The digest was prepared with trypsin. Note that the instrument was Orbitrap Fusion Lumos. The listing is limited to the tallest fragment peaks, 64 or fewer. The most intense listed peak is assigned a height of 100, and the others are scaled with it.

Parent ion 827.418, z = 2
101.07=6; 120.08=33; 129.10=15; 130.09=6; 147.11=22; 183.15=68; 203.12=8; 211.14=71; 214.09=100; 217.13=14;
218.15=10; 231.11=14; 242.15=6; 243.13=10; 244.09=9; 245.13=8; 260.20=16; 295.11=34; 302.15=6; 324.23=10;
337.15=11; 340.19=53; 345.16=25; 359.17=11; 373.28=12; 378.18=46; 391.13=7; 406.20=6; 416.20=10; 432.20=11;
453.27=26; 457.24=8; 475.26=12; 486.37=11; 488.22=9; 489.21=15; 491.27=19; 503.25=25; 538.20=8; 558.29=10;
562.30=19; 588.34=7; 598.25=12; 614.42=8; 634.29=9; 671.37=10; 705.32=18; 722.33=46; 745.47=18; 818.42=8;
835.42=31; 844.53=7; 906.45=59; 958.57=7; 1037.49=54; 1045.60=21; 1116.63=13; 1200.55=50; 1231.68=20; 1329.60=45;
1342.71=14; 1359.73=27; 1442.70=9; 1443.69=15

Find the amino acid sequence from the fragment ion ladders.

The 2+ precursor ion, m/z 827.418, has neutral mass 1652.821 Da.

y ladder, starting at 19.018 for water plus a proton, read from the C-terminus:
y1 147.11: +128.09 = K
y2 260.20: +113.09 = L/I
y3 373.28: +113.08 = L/I
y4 486.37: +113.09 = L/I
y5 614.42: +128.05 = Q
y6 745.47: +131.05 = M
y7 844.53: +99.06 = V
y8 958.57: +114.04 = N
y9 1045.60: +87.03 = S
y10 1116.63: +71.03 = A
y12 1359.73: +243.10 = a gap consistent with D + Q, or E + N, or G + W
Subtracting the last y ion from MH+: 294.10 = a gap consistent with F + M(+15.99), or M + Y

b ions: N-terminus first, starting mass one proton (1.007):
b2 295.11: +294.10 = a gap consistent with F + M(+15.99), or M + Y
b4 538.20: +243.09 = a gap consistent with D + Q, or E + N, or G + W

Reading, N- to C-terminus: [294.10][243.09]ASNVMQLLLK (unresolved stretches are given as masses). L = Leu or Ile.

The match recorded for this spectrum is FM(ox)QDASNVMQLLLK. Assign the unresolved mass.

294.10 = FM(ox) (calculated 294.104)
243.09 = QD (calculated 243.086)
The peptide's calculated mass is 1652.827 Da.

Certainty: 0.99
What each peak is: 147.11 -> y1 +K, 260.20 -> y2 +L, 373.28 -> y3 +L, 486.37 -> y4 +L, 614.42 -> y5 +Q, 745.47 -> y6 +M, 844.53 -> y7 +V, 958.57 -> y8 +N, 1045.60 -> y9 +S, 1116.63 -> y10 +A, 1231.68 -> y11 +D, 1359.73 -> y12 +Q, 295.11 -> b2 +FM(ox), 538.20 -> b4 +QD, 129.10 -> y1-H2O, 130.09 -> y1-NH3, 1342.71 -> y12-NH3, 671.37 -> y12-H2O^2, 231.11 -> b2-CH4SO, 359.17 -> b3-CH4SO, 818.42 -> prec-H2O^2, 345.16 -> internal-NVM, 391.13 -> internal-M(ox)QD, 101.07 -> imm. Q, 120.08 -> imm. F
Likely co-fragmented peptide: LPLEYMAIC(cam)ALC(cam)AK [z=2] - 211.14 -> b2, 218.15 -> y2, 324.23 -> b3, 378.18 -> y3, 453.27 -> b4, 491.27 -> y4, 562.30 -> y5, 722.33 -> y6, 835.42 -> y7, 906.45 -> y8, 1037.49 -> y9, 1200.55 -> y10, 1329.60 -> y11